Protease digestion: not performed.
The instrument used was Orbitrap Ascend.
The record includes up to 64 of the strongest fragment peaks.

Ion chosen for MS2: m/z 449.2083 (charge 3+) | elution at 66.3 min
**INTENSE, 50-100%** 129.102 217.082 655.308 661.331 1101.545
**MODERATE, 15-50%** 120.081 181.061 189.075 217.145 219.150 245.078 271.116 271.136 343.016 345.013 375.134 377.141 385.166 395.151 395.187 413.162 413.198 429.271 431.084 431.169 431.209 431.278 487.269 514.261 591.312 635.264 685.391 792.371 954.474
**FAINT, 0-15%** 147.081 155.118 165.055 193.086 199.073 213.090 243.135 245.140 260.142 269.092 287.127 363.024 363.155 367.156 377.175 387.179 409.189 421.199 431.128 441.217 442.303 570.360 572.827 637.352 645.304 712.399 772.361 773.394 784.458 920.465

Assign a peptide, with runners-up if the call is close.
DEFIREDMKY
Certainty: 0.99
Next best: -

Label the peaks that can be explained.
ion	m/z
imm F	120.081
y2-NH3^2	147.081
a2	217.082
b2	245.078
b6-NH3^2	387.179
y6^2	421.199
y3	441.217
internal-IRED	514.261
b5	661.331
b6-H2O	772.361
y7	954.474
y8	1101.545

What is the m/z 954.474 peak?
That's y7 at m/z 954.474, in other words the last 7 residues (IREDMKY), charge 1+.

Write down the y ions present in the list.
y3, y6, y7 and y8.

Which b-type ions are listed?
b2 and b5.

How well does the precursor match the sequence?
Compared with the calculated m/z (449.2079), the error amounts to +0.8 ppm.